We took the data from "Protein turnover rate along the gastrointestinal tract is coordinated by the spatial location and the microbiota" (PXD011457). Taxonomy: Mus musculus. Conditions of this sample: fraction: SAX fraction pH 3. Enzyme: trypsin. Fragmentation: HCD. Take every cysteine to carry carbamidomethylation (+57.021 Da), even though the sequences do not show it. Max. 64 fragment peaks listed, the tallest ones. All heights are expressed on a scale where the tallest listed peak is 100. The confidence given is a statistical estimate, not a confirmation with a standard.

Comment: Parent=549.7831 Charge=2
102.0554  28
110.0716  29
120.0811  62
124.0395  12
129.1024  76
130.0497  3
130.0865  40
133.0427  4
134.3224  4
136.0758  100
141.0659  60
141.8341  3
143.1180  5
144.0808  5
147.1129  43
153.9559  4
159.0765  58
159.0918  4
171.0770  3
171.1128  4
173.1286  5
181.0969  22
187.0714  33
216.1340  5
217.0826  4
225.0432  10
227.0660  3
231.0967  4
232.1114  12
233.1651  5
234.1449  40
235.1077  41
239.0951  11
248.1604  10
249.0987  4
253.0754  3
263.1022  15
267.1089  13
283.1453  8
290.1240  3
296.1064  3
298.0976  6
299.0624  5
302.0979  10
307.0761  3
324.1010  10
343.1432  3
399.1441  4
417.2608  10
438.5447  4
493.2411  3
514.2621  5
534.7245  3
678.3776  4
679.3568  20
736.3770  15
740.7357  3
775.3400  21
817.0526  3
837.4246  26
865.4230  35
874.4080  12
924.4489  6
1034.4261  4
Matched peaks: 147.1129 is y1+, 234.1449 is y2+, 493.2411 is y8++, 417.2608 is b3+, 679.3568 is b5+, 736.3770 is b6+, 865.4230 is b7+, 129.1024 is y1-H2O+, 130.0865 is y1-NH3+, 216.1340 is y2-H2O+, 233.1651 is a2+, 837.4246 is a7+, 102.0554 is E immonium, 120.0811 is F immonium
Assignment: LFRFDGESK
P(correct): 99%
Formula: C50H75N13O15; Bonds covered: 6 of 8; Species: Mus musculus
Probable co-eluting peptide: GEDFYCVTCHETK, 3+, precursor 549.23. Ions: 187.0714 is b2+, 248.1604 is y2+, 302.0979 is b3+, 514.2621 is y4+, 775.3400 is y6+, 874.4080 is y7+